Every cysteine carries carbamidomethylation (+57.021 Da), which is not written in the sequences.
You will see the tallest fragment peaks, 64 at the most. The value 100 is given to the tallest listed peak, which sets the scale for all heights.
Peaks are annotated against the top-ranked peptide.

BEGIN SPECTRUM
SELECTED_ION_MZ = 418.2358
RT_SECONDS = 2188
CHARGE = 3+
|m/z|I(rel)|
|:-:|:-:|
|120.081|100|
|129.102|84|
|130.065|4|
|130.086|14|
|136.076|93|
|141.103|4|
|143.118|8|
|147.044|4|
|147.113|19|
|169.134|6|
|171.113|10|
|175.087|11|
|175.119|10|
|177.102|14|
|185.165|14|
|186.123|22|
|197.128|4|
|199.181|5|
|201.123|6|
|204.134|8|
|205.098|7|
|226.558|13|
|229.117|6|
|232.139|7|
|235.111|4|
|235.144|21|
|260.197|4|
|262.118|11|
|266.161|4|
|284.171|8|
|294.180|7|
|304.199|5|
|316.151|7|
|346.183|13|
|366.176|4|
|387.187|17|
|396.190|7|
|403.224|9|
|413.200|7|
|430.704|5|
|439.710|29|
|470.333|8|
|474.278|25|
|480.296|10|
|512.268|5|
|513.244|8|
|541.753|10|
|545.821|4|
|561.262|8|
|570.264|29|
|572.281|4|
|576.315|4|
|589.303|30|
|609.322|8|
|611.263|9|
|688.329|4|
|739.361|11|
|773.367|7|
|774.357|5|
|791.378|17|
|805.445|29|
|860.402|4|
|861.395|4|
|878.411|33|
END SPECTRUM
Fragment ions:
y1	147.113
y2	294.180
y3++	197.128
y5	609.322
y7	805.445
y7++	403.224
y1-H2O	129.102
y1-NH3	130.086
y6-NH3++	346.183
a2	235.144
int(VSE)	316.151
int(PVSE)	413.200
int(PVSEV)	512.268
imm(F)	120.081
imm(Y)	136.076
Candidates, best first:
- YVGKPVSEVFK, probability 99%
Theoretical neutral mass: 1251.6863 Da; Cleavages seen: 5 of 10; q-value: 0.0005; Protein match: ABC-type dipeptide transport system, periplasmic component (Ferpe_2007, H9UEW1); Taxon: Fervidobacterium pennivorans; Observed mass: 1251.686 Da; Residues the ladder does not order: Y1-K4, P5-V6, S7-E8

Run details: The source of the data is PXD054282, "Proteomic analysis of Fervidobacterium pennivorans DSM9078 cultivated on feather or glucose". Taxonomy: Fervidobacterium pennivorans DSM 9078. Sample details: strain: DSM 9078; genome: CP003260. Proteolytic enzyme: trypsin. Measured on Orbitrap Exploris 480.